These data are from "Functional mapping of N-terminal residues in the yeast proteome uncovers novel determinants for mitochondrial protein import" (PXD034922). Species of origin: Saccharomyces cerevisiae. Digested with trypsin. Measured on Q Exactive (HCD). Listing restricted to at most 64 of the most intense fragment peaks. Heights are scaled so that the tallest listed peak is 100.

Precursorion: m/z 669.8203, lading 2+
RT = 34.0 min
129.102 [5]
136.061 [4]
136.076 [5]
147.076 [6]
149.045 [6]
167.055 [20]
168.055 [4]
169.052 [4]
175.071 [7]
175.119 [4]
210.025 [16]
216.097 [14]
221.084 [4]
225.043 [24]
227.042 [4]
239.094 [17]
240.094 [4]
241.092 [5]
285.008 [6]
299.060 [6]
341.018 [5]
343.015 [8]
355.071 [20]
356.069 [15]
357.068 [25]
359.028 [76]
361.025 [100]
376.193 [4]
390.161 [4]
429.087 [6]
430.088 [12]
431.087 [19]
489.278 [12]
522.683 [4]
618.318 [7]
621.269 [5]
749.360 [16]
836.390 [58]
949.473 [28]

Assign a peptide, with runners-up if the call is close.
SSSQLSMELSNR, 99%

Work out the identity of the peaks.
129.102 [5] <?>
136.061 [4] <?>
136.076 [5] <?>
147.076 [6] <a2>
149.045 [6] <?>
167.055 [20] <?>
168.055 [4] <?>
169.052 [4] <?>
175.071 [7] <b2>
175.119 [4] <y1>
210.025 [16] <?>
216.097 [14] <?>
221.084 [4] <?>
225.043 [24] <?>
227.042 [4] <?>
239.094 [17] <?>
240.094 [4] <?>
241.092 [5] <?>
285.008 [6] <?>
299.060 [6] <?>
341.018 [5] <?>
343.015 [8] <?>
355.071 [20] <?>
356.069 [15] <?>
357.068 [25] <?>
359.028 [76] <?>
361.025 [100] <?>
376.193 [4] <y3>
390.161 [4] <b4>
429.087 [6] <?>
430.088 [12] <?>
431.087 [19] <?>
489.278 [12] <y4>
522.683 [4] <?>
618.318 [7] <y5>
621.269 [5] <?>
749.360 [16] <y6>
836.390 [58] <y7>
949.473 [28] <y8>

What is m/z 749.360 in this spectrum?
At m/z 749.360 the ion is y6, which denotes the last 6 residues (MELSNR), charge 1+.

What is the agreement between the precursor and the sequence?
Calculated m/z 669.8195 implies an error of +1.1 ppm.